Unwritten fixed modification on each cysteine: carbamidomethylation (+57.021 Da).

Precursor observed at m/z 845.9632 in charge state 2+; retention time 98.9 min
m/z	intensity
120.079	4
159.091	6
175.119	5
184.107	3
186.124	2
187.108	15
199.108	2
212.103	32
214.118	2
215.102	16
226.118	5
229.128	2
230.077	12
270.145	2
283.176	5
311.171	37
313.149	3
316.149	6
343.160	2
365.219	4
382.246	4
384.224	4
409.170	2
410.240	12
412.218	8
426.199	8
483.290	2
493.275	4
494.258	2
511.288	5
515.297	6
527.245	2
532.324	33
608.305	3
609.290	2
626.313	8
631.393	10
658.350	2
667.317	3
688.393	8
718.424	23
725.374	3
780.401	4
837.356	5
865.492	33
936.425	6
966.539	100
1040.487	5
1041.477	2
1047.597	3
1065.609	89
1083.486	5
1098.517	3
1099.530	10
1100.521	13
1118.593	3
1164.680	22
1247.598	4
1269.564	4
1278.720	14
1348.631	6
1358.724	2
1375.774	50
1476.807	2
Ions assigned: y(1) +R at 175.119; y(4) +PFL at 532.324; y(5) +V at 631.393; y(6) +S at 718.424; y(7) +F at 865.492; y(8) +T at 966.539; y(9) +V at 1065.609; y(10) +V at 1164.680; y(11) +N at 1278.720; y(12) +P at 1375.774; y(12)²⁺ at 688.393; y(13) +T at 1476.807; b(2) +DV at 215.102; b(3) +T at 316.149; b(5) +PN at 527.245; b(6) +V at 626.313; y(4)-NH3 at 515.297; y(9)-H2O at 1047.597; b(6)-H2O at 608.305; b(6)-NH3 at 609.290; a(2) at 187.108; PN-CO internal at 184.107; NV-CO internal at 186.124; TP internal at 199.108; PN internal at 212.103; NV internal at 214.118; PNV internal at 311.171; TPN internal at 313.149; PNVV internal at 410.240; VTPN internal at 412.218; PNVVT internal at 511.288; imm F at 120.079
Ranking:
1. DVTPNVVTFSVPFLR, probability 0.99
Modified residues: none
Elemental formula: C79H123N19O22
Monoisotopic mass: 1689.9090 Da
Precursor error: +1.7 ppm
Backbone bonds with an ion: 11 of 14
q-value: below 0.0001
Taxon: Sordaria macrospora
Measured neutral mass: 1689.912 Da

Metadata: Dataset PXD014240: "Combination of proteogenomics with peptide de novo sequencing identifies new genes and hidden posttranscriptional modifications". The sample comes from Sordaria macrospora. Sample conditions: strain: R19027 (wild type); genotype: wild type; genome: PRJNA391581; material: mycelium; time: 7 days; medium: BMM liquid medium; method: trypsin digestion, pH 8. Protein cleavage by trypsin.